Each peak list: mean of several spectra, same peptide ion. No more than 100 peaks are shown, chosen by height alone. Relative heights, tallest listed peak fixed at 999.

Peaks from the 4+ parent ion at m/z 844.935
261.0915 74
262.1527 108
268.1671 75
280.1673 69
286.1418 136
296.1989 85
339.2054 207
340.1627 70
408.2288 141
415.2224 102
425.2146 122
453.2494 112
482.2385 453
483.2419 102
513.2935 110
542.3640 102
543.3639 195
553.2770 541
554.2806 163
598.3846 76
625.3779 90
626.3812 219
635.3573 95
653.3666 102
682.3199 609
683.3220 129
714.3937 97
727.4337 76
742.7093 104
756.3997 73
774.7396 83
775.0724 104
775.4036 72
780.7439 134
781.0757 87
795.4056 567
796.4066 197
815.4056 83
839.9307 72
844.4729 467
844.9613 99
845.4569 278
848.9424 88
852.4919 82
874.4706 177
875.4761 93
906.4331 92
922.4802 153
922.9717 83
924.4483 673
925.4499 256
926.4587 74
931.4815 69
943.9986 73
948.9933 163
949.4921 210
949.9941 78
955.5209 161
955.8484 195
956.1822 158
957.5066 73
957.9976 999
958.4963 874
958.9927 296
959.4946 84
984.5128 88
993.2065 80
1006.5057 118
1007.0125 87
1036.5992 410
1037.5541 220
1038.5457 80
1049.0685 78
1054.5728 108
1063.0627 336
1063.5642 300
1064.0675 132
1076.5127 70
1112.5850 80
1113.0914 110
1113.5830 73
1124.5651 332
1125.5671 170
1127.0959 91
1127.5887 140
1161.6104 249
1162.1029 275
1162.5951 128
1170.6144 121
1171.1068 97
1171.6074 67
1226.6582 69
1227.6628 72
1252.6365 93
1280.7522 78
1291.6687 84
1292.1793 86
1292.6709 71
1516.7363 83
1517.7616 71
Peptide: EGVINKDIN(deam)GVVRWDFAPLQSLELEAGYSR
Match probability: 98%
Theoretical neutral mass: 3375.7099 Da
Bonds covered: 16 of 29
Source protein: Ferrienterobactin receptor (fepA, P05825)
Order not fixed by the main ion series: E1-V3, I4-D7, I8-N9, G10-D15, P18-L19, S29-R30
Assignments: 262.1527 -> y2, 286.1418 -> b3, 339.2054 -> int. PLQ, 425.2146 -> y3, 482.2385 -> y4, 483.2419 -> y4 M+1, 553.2770 -> y5, 554.2806 -> y5 M+1, 682.3199 -> y6, 683.3220 -> y6 M+1, 756.3997 -> b7, 780.7439 -> b21+++, 781.0757 -> b21+++ M+1, 795.4056 -> y7, 796.4066 -> y7 M+1, 839.9307 -> b15-H2O++, 848.9424 -> b15++, 906.4331 -> y8-H2O, 922.4802 -> b16++, 922.9717 -> b16++ M+1, 924.4483 -> y8, 925.4499 -> y8 M+1, 926.4587 -> y8 M+2, 948.9933 -> b17-H2O++, 949.4921 -> b17-NH3++, 949.9941 -> b17-NH3++ M+1, 957.9976 -> b17++, 958.4963 -> b17++ M+1, 958.9927 -> b17++ M+2, 959.4946 -> b17++ M+3, 984.5128 -> b9, 1063.0627 -> b19++, 1063.5642 -> b19++ M+1, 1064.0675 -> b19++ M+2, 1124.5651 -> y10, 1125.5671 -> y10 M+1, 1127.0959 -> b20++, 1127.5887 -> b20++ M+1, 1161.6104 -> b21-H2O++, 1162.1029 -> b21-H2O++ M+1, 1162.5951 -> b21-H2O++ M+2, 1170.6144 -> b21++, 1171.1068 -> b21++ M+1, 1171.6074 -> b21++ M+2, 1252.6365 -> y11, 1291.6687 -> b23++, 1292.1793 -> b23++ M+1, 1292.6709 -> b23++ M+2

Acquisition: Organism of origin: Escherichia coli. MS/MS fragmentation: HCD.